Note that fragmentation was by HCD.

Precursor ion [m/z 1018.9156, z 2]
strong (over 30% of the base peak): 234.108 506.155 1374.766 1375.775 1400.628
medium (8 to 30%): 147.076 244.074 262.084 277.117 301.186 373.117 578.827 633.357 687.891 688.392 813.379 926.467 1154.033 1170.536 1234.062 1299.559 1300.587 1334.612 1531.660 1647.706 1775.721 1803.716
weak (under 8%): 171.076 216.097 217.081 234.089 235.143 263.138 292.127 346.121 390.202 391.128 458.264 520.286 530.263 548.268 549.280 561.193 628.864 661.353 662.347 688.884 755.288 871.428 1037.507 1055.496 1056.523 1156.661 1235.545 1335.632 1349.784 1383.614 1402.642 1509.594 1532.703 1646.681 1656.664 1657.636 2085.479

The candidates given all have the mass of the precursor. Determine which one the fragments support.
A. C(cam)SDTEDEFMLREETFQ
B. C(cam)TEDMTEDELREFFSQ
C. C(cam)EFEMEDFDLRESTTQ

C(cam)TEDMTEDELREFFSQ, listed as B. Matches among the b and y ions: 1 for A, 18 for B and 1 for C.

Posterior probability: 99%
Fragment annotation:
  506.155 b4
  1400.628 y11
  234.108 y2
  1299.559 y10
  813.379 y6
  147.076 y1
  262.084 b2
  1170.536 y9
  926.467 y7
  1775.721 y14
  277.117 int. EF
  373.117 b3-H2O
  1531.660 y12
  244.074 b2-H2O
  1803.716 b14
  1055.496 y8
  1509.594 b12
  1646.681 y13
  217.081 y2-NH3
  234.089 a2
  1656.664 b13
  1383.614 y11-NH3
  1037.507 y8-H2O
  755.288 b12^2
  346.121 int. TED
  391.128 b3
  216.097 y2-H2O